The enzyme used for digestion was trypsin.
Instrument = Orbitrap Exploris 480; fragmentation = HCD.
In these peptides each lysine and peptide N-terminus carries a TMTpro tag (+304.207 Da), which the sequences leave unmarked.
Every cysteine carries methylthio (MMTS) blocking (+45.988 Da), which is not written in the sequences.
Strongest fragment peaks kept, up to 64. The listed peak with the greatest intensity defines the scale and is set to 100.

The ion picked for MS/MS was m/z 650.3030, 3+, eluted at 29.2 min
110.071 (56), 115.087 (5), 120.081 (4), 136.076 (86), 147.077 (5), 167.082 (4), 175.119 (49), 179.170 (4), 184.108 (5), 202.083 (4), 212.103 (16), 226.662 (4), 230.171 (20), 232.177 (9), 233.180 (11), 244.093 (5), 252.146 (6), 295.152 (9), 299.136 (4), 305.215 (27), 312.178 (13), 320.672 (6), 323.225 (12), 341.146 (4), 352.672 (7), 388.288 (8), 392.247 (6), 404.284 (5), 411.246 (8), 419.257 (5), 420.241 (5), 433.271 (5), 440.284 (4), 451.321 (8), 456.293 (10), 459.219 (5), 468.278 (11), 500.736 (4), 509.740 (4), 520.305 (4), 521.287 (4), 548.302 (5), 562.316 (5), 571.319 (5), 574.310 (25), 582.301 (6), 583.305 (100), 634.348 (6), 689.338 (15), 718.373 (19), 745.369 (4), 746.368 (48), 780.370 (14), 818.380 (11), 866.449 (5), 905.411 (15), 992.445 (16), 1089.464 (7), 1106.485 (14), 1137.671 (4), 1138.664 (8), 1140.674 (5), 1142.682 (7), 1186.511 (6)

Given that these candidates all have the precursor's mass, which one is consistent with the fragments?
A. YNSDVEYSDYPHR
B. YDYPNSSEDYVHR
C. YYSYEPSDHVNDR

YDYPNSSEDYVHR, labeled B.

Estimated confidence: 99%
Ions assigned: b2+ 583.305; imm(Y) 136.076; imm(H) 110.071; y1+ 175.119; b3+ 746.368; intact tag 305.215; y4+ 574.310; a3+ 718.373; internal PN 212.103; y8+ 992.445; y5+ 689.338; y7+ 905.411; y9+ 1106.485; y2+ 312.178; y6+ 818.380; b1+ 468.278; y2-NH3+ 295.152; y3+ 411.246; y9-NH3+ 1089.464; y10-NH3+ 1186.511; internal PN-CO 184.108; internal NS 202.083; a1+ 440.284; internal PNS 299.136